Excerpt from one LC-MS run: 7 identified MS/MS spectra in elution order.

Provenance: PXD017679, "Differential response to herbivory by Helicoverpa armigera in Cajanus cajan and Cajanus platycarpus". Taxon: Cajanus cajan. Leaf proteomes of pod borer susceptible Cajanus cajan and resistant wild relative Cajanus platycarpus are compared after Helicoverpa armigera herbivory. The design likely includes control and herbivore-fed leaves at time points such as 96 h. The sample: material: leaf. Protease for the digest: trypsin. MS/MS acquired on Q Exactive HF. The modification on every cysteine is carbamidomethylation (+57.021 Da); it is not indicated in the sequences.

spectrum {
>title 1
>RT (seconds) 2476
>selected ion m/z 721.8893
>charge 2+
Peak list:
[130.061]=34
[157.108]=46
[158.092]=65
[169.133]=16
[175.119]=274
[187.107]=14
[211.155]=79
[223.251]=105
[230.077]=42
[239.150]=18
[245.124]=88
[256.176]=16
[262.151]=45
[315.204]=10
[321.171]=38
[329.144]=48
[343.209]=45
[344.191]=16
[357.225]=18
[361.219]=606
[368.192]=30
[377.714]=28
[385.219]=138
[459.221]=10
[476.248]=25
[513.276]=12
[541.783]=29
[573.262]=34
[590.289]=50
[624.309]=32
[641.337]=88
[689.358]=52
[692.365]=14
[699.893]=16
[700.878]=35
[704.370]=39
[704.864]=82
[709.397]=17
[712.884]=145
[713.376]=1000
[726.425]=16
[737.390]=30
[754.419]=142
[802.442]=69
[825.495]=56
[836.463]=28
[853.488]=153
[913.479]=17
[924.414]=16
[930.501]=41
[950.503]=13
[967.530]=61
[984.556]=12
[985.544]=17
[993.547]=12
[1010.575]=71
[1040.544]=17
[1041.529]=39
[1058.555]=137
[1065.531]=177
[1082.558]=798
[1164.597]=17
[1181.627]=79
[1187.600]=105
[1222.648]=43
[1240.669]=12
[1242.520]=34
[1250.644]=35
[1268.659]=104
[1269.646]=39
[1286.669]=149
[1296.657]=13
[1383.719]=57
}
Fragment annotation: y1+ = 175.12, y2+ = 262.15, y3+ = 361.22, y4+ = 476.25, y5+ = 590.29, y6+ = 689.36, y7+ = 802.44, y8+ = 930.50, y9+ = 1058.56, y10+ = 1187.60, y11+ = 1286.67, b2+ = 256.18, b3+ = 385.22, b4+ = 513.28, b5+ = 641.34, b6+ = 754.42, b6++ = 377.71, b7+ = 853.49, b8+ = 967.53, b9+ = 1082.56, b9++ = 541.78, b10+ = 1181.63, b11+ = 1268.66, y1-H2O+ = 157.11, y1-NH3+ = 158.09, y2-NH3+ = 245.12, y3-H2O+ = 343.21, y3-NH3+ = 344.19, y4-NH3+ = 459.22, y5-NH3+ = 573.26, y8-NH3+ = 913.48, y9-H2O+ = 1040.54, y9-NH3+ = 1041.53, y11-NH3+ = 1269.65, b2-NH3+ = 239.15, b3-NH3+ = 368.19, b5-NH3+ = 624.31, b6-NH3+ = 737.39, b7-NH3+ = 836.46, b8-NH3+ = 950.50, b9-NH3+ = 1065.53, b10-NH3+ = 1164.60, b11-H2O+ = 1250.64, a3+ = 357.23, a6+ = 726.43, a7+ = 825.50, a11+ = 1240.67, prec-H2O++ = 712.88, prec-NH3++ = 713.38, internal VS = 187.11, internal ND = 230.08, internal VND = 329.14
Best candidate: RVEQQLVNDVSR
Chance of being right: 99%

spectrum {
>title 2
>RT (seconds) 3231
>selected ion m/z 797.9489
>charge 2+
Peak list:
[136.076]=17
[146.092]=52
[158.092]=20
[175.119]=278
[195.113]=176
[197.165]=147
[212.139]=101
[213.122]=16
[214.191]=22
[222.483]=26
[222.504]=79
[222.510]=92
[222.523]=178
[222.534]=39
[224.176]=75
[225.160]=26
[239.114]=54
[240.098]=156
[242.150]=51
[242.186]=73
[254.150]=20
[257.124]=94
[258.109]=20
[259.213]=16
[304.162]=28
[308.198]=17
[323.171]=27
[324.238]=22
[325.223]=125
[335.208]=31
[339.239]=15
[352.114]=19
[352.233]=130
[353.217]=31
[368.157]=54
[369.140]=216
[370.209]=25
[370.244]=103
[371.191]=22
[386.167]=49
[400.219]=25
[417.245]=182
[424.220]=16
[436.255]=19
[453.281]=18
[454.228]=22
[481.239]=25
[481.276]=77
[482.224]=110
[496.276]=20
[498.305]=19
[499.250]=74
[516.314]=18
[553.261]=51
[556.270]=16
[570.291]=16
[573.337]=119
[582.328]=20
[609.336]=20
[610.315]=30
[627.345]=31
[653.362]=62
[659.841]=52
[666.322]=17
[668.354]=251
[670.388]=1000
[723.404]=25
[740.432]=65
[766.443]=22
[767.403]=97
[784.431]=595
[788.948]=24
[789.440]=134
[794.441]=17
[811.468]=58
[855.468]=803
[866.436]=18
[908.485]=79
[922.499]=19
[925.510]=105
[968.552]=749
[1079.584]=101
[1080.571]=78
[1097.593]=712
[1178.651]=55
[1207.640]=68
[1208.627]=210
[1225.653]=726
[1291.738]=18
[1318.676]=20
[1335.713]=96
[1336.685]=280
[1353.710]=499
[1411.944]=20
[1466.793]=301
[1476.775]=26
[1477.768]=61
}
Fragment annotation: y1+ = 175.12, y2+ = 304.16, y3+ = 417.25, y4+ = 516.31, y5+ = 573.34, y6+ = 670.39, y7+ = 784.43, y8+ = 855.47, y9+ = 968.55, y10+ = 1097.59, y11+ = 1225.65, y12+ = 1353.71, y13+ = 1466.79, b2+ = 242.19, b3+ = 370.24, b4+ = 498.31, b5+ = 627.35, b6+ = 740.43, b7+ = 811.47, b8+ = 925.51, b10+ = 1079.58, b11+ = 1178.65, b12+ = 1291.74, y1-NH3+ = 158.09, y3-NH3+ = 400.22, y6-NH3+ = 653.36, y7-NH3+ = 767.40, y10-NH3+ = 1080.57, y11-H2O+ = 1207.64, y11-NH3+ = 1208.63, y12-H2O+ = 1335.71, y12-NH3+ = 1336.69, y12-H2O++ = 668.35, b2-H2O+ = 224.18, b2-NH3+ = 225.16, b3-H2O+ = 352.23, b3-NH3+ = 353.22, b4-NH3+ = 481.28, b5-H2O+ = 609.34, b5-NH3+ = 610.32, b6-NH3+ = 723.40, b7-NH3+ = 794.44, b8-NH3+ = 908.49, a2+ = 214.19, prec-H2O++ = 788.95, prec-NH3++ = 789.44, internal QE-H2O = 240.10, internal IQ = 242.15, internal PGV = 254.15, internal QQ = 257.12, internal QE = 258.11, internal QQE-H2O = 368.16, internal IQQ = 370.21, internal QEL = 371.19, internal QQE = 386.17, internal PGVLE = 496.28, internal IQQE = 499.25
Best candidate: KIQQELANPGVLER
Chance of being right: 99%

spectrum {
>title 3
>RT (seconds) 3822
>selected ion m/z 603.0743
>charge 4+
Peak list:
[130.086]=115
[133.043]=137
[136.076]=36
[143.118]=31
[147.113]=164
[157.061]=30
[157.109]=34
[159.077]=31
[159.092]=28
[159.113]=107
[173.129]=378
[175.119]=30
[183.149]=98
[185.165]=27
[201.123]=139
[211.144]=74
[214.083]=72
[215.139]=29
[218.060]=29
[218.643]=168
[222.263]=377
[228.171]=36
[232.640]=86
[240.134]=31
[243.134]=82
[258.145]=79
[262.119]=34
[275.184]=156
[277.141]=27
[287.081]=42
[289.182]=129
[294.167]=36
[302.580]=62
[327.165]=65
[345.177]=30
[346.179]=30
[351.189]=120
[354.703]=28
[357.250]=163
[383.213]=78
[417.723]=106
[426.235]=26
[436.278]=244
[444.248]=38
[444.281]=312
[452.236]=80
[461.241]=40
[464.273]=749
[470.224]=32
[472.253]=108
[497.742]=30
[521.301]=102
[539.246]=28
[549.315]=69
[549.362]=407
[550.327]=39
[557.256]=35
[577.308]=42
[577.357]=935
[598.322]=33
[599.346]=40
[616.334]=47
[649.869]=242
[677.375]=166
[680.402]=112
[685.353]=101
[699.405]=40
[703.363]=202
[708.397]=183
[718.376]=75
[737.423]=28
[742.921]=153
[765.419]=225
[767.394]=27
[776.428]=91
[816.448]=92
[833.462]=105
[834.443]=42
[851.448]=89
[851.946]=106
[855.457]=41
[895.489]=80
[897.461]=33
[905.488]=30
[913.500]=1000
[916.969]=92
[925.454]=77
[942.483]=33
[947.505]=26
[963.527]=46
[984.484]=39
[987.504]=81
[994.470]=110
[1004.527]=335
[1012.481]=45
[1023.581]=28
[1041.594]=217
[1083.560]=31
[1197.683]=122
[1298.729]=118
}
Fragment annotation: y1+ = 147.11, y3+ = 357.25, y4+ = 444.28, y6+ = 616.33, y7+ = 703.36, y8+ = 816.45, y9+ = 913.50, y10+ = 1041.59, y10++ = 521.30, y12+ = 1197.68, y12++ = 599.35, y13+ = 1298.73, y13++ = 649.87, y14++ = 699.41, y15++ = 742.92, y17++ = 851.45, y18++ = 916.97, b2+ = 294.17, b3+ = 351.19, b4+ = 464.27, b4++ = 232.64, b5+ = 577.36, b5++ = 289.18, b6+ = 708.40, b6++ = 354.70, b7+ = 765.42, b7++ = 383.21, b8+ = 925.45, b9+ = 1012.48, y1-NH3+ = 130.09, y6-H2O+ = 598.32, y7-H2O+ = 685.35, y9-H2O+ = 895.49, y10-H2O+ = 1023.58, b2-NH3+ = 277.14, b9-H2O+ = 994.47, b9-H2O++ = 497.74, a4+ = 436.28, a5+ = 549.36, a6+ = 680.40, a7+ = 737.42, a8+ = 897.46, a9+ = 984.48, internal TG = 159.08, internal VT-CO = 173.13, internal PL-CO = 183.15, internal VT = 201.12, internal PL = 211.14, internal GC = 218.06, internal VK = 228.17, internal VTG-H2O = 240.13, internal VTG = 258.15, internal SVTG = 345.18, internal PLSGD = 470.22, internal PLSGDS = 557.26, immonium C(cam) = 133.04, y17++ isotope = 851.95
Best candidate: RHGLIMGCSVTGVKPLSGDSPLK
Chance of being right: 99%

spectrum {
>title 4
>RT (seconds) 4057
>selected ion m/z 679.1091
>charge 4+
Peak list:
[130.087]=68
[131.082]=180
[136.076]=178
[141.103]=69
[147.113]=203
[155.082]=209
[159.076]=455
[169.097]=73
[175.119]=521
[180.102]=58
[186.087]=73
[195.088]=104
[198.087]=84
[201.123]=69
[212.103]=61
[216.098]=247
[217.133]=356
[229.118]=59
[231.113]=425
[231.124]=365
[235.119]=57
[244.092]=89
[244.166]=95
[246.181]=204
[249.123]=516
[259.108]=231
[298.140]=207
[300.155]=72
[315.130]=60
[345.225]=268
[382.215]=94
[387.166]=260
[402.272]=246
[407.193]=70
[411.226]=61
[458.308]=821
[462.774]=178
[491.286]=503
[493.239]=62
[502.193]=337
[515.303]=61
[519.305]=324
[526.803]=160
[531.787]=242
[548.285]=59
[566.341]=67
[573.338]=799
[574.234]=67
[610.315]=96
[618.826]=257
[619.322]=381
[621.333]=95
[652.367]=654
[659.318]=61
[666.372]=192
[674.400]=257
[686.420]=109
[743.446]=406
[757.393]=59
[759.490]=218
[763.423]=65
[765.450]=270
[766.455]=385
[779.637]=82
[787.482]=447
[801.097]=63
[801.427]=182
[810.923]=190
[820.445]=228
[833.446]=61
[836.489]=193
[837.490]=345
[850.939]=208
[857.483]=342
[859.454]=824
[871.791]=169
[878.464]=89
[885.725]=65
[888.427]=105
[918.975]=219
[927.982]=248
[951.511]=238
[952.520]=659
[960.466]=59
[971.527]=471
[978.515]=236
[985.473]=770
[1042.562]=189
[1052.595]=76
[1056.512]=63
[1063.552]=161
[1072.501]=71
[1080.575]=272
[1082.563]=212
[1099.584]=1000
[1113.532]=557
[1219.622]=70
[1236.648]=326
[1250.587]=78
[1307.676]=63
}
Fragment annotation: y1+ = 175.12, y3+ = 345.23, y4+ = 458.31, y5+ = 573.34, y6+ = 686.42, y7+ = 743.45, y8+ = 857.48, y9+ = 971.53, y10+ = 1042.56, y11+ = 1099.58, y12+ = 1236.65, y12++ = 618.83, y13+ = 1307.68, y16++ = 810.92, y18++ = 927.98, y23+++ = 801.10, y24+++ = 833.45, b2+ = 159.08, b3+ = 216.10, y11-NH3+ = 1082.56, y12-NH3+ = 1219.62, y12-NH3++ = 610.32, y17-NH3++ = 850.94, y18-H2O++ = 918.98, b3-H2O+ = 198.09, b10-H2O+ = 978.52, a2+ = 131.08, internal GGP = 212.10, internal PAE = 298.14, internal DIA = 300.16, internal PAEL = 411.23, internal PAELAH = 619.32
Best candidate: TGGPFGTIKHPAELAHGANNGLDIAVR
Chance of being right: 99%

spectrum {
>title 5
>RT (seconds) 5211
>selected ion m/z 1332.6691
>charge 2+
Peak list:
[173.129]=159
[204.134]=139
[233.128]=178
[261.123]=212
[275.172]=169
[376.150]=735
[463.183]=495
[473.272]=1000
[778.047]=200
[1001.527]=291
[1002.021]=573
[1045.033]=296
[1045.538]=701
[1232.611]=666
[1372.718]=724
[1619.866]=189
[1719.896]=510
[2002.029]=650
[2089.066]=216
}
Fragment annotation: y2+ = 204.13, y3+ = 275.17, y5+ = 473.27, y13+ = 1372.72, y16+ = 1719.90, y19+ = 2002.03, y19++ = 1001.53, y20+ = 2089.07, y20++ = 1045.03, y23++ = 1232.61, a2+ = 173.13, internal PY-CO = 233.13, internal PY = 261.12, internal PYD = 376.15, internal PYDS = 463.18, y19++ isotope = 1002.02, y20++ isotope = 1045.54
Best candidate: SLPYDSPGQTFVAFERPEGLPTAGK
Chance of being right: 90%

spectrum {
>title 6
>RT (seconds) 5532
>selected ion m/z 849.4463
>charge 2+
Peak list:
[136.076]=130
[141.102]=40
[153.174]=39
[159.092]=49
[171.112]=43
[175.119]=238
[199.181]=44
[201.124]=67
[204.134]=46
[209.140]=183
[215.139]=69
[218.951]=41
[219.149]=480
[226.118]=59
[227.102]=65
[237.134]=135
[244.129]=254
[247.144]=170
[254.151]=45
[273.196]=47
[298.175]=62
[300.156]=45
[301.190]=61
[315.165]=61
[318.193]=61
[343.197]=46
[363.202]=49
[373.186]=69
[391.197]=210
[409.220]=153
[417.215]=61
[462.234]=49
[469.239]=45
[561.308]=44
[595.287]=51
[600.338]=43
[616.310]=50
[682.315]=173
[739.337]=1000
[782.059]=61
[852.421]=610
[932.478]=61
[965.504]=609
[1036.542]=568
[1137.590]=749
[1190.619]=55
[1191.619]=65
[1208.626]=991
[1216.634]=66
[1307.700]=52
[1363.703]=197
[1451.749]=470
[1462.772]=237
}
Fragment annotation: y1+ = 175.12, y3+ = 409.22, y5+ = 595.29, y6+ = 682.32, y7+ = 739.34, y8+ = 852.42, y9+ = 965.50, y10+ = 1036.54, y11+ = 1137.59, y12+ = 1208.63, y13+ = 1307.70, y15+ = 1451.75, b2+ = 247.14, b4+ = 391.20, b6+ = 561.31, y12-H2O+ = 1190.62, b4-H2O+ = 373.19, a2+ = 219.15, a4+ = 363.20, internal VA = 171.11, internal VSG-H2O = 226.12, internal VSG = 244.13, internal SGVA = 315.17, internal VSGV = 343.20, y12-H2O+ isotope = 1191.62
Best candidate: FVSGVATALLGSGEFSR
Chance of being right: 99%

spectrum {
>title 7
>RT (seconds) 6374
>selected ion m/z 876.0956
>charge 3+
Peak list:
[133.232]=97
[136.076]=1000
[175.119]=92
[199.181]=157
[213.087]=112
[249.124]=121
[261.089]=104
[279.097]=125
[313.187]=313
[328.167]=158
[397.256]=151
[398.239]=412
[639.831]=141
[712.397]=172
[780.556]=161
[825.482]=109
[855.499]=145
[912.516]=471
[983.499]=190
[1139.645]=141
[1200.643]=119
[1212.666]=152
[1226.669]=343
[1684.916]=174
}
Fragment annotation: y3+ = 397.26, y5++ = 313.19, y6+ = 712.40, y7+ = 825.48, y8+ = 912.52, y10+ = 1139.65, y11+ = 1226.67, y15+ = 1684.92, internal FT = 249.12, immonium Y = 136.08
Best candidate: SGYEGTESMPFTLSNISLSLDHIK
Chance of being right: 90%